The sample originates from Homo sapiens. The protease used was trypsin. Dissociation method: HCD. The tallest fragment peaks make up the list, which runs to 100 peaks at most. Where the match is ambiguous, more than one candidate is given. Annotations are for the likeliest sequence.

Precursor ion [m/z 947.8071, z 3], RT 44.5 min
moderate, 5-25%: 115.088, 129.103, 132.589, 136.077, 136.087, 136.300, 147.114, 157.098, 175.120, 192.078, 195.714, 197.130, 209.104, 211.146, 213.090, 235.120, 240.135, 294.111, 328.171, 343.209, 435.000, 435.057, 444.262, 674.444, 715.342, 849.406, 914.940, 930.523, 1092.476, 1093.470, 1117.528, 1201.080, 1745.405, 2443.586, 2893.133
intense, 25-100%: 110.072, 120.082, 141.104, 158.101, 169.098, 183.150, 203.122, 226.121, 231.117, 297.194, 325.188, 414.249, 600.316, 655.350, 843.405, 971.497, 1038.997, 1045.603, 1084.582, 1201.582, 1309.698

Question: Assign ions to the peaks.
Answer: y1 +R 175.120; y3 +PA 343.209; y4 +A 414.249; y6 +GE 600.316; y7 +D 715.342; y8 +Q 843.405; y9 +K 971.497; y10 +I 1084.582; y12 +PQ 1309.698; y12^2 655.350; y16^2 849.406; y17^2 +M 914.940; y19^2 +FT 1038.997; y23^2 1201.080; b2 +MV 231.117; b3 +P 328.171; a2 203.122; GV-CO internal 129.103; PA-CO internal 141.104; GV internal 157.098; PA internal 169.098; PI-CO internal 183.150; VP internal 197.130; PI internal 211.146; DP internal 213.090; PQ internal 226.121; APA internal 240.135; PAGV internal 325.188; Imm-F 120.082; y23^2 13C 1201.582

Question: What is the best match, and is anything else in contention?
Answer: MVPIPAGVFTMGTDDPQIKQDGEAPAR
Match confidence: 99%
Other possibilities: none found

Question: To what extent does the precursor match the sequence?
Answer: By calculation the m/z is 947.8018, which means an error of +5.5 ppm.